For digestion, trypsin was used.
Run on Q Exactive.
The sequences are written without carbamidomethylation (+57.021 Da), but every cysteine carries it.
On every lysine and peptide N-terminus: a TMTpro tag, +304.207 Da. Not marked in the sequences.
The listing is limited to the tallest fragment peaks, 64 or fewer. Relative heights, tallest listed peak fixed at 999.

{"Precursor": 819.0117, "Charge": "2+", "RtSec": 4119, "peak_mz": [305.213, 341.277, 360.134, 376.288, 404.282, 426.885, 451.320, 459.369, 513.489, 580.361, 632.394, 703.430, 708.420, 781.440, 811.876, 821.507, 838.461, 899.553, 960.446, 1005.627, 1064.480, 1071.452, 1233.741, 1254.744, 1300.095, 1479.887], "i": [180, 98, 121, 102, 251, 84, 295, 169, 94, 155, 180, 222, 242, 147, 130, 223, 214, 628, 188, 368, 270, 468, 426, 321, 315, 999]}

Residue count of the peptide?
9 amino acid residues.

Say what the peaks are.
451.320 is y(1), 580.361 is y(2), 708.420 is y(3), 821.507 is y(4), 1005.627 is y(6), 1233.741 is y(8), 404.282 is b(1), 632.394 is b(3), 703.430 is b(4), 376.288 is a(1), 305.213 is tag ion

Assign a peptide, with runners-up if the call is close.
VLDAIIQEK
ID confidence: 99%
Other candidates: none